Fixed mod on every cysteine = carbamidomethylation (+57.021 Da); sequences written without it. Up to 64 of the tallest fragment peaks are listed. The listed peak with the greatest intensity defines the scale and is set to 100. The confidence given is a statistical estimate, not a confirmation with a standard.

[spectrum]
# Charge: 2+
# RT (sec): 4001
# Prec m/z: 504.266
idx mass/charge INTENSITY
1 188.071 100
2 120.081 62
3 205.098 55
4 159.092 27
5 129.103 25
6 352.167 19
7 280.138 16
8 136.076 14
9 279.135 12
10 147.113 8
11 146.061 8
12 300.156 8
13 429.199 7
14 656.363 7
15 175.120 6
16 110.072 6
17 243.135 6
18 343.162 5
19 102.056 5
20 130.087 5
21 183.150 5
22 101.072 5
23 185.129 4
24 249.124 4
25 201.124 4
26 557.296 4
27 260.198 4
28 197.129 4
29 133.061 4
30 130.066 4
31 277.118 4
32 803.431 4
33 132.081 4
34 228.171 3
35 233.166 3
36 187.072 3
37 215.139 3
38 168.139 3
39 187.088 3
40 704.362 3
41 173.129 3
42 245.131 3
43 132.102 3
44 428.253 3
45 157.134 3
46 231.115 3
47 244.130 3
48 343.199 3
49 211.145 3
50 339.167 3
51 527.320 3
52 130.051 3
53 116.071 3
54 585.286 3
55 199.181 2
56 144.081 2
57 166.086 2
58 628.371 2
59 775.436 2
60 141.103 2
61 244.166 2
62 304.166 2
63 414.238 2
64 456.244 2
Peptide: VKDALEFW (99%)
Chemical formula: C49H70N10O13
Monoisotopic mass: 1006.5124 Da
Matched intensity: 41%
Bonds covered: 6 of 7
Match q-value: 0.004
Organism: Homo sapiens
Observed mass: 1006.517 Da
Residues the ladder does not order: V1-K2
Matched peaks:
imm E	102.056
imm F	120.081
imm W	159.092
y1-18	187.088
y1	205.098
b2-17	211.145
b2	228.171
int. DAL	300.156
b3	343.199
y2	352.167
b4	414.238
int. KDAL	428.253
int. DALE	429.199
b5	527.320
a6	628.371
b6	656.363
a7	775.436
b7	803.431

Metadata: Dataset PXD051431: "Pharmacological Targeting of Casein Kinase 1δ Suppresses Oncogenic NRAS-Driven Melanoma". Taxon: Homo sapiens. The sample: strain: SK-MEL-103; material: cells; treatment: bait: FLAG-S-NRAS Q61R; extract: tandem affinity purification (anti-FLAG then S-protein). Digestion: trypsin. Setup: Q Exactive, HCD.